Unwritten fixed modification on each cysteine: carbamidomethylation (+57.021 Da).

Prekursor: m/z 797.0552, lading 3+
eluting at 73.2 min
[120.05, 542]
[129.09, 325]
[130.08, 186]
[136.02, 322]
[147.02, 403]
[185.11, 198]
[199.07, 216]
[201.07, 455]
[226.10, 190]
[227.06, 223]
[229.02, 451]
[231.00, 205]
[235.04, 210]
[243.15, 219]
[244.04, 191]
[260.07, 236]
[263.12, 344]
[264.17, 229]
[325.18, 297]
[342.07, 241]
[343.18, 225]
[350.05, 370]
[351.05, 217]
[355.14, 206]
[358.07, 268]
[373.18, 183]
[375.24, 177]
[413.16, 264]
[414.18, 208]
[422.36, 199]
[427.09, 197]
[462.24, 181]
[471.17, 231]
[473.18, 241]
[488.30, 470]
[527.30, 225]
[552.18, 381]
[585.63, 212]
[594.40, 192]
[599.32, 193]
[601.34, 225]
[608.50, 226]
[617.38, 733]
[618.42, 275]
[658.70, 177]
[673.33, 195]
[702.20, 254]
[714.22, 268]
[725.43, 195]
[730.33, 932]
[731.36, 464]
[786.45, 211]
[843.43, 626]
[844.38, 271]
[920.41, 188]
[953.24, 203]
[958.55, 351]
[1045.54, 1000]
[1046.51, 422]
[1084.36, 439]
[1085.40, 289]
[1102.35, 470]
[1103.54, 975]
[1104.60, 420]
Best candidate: ENEEKLEDDLESDLLEDIIK (prob. 95%)
Formula: C101H165N23O43
Theoretical neutral mass: 2388.1432 Da
Mass error: +0.3 ppm
Explained intensity: 46%
Bond coverage: 12 of 19
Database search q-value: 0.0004
From protein: N-terminal acetyltransferase A complex catalytic subunit ARD1 (ARD1, P07347)
Protein positions: 211-230
Residues whose order the peaks leave open: E1-D8
What each peak is: y9 = 1045.54, y6 = 730.33, y5 = 617.38, y7 = 843.43, y4 = 488.30, b9 = 1102.35, y6 isotope = 731.36, b9-H2O = 1084.36, y9 isotope = 1046.51, y1 = 147.02, b9 2+ = 552.18, y8 = 958.55, y1-H2O = 129.09, y5 isotope = 618.42, y12 2+ = 702.20, y2 = 260.07, b10 2+ = 608.50, b2-NH3 = 227.06, y2-NH3 = 243.15, b3-H2O or y3-H2O = 355.14, y7 2+ = 422.36, y5-H2O or b10-H2O 2+ = 599.32, b2-H2O = 226.10, y3 = 373.18

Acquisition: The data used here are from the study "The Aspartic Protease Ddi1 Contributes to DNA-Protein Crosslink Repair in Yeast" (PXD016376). This sample is of Saccharomyces cerevisiae origin. The sample: material: chromatin fraction. Digestion protease: trypsin. The instrument was Orbitrap Fusion, and the fragmentation method was HCD. Fragment tolerance: 0.5 m/z.